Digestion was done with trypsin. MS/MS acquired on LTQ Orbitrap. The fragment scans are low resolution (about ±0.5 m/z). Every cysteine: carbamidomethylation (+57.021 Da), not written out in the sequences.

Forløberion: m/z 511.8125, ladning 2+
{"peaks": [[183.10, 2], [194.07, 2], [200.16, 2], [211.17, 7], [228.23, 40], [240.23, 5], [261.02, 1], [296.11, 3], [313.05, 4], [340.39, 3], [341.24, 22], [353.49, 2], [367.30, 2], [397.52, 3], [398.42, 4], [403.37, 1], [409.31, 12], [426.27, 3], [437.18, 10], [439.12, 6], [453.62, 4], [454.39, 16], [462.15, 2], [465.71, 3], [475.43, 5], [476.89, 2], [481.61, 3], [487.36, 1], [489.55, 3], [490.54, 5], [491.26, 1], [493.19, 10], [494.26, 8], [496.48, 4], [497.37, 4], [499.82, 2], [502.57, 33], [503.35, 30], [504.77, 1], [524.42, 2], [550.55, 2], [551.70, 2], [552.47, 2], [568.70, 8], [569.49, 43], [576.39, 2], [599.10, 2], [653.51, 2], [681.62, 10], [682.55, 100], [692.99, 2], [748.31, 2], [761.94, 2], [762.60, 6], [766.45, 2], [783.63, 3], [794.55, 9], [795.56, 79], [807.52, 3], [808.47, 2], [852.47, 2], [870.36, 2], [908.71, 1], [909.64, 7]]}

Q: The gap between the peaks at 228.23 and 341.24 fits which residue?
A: Gap: 113.01 | Match: leucine or isoleucine (L/I) | Residue mass: 113.08

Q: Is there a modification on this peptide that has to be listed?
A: Yes - a heavy SILAC label on K9.

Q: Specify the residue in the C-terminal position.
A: Lysine, i.e. K.

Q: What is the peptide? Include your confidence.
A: LNILDTLSK[Label:13C(6)], probability 99%

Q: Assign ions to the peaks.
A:
682.55,y6
795.56,y7
569.49,y5
228.23,b2
502.57,parent-18(2+)
341.24,b3
454.39,y4 or b4
909.64,y8
211.17,b2-17
240.23,y2
398.42,y7(2+)
783.63,b7
200.16,a2

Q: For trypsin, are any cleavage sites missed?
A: Count: 0.

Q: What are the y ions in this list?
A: y2, y5, y6, y7 and y8.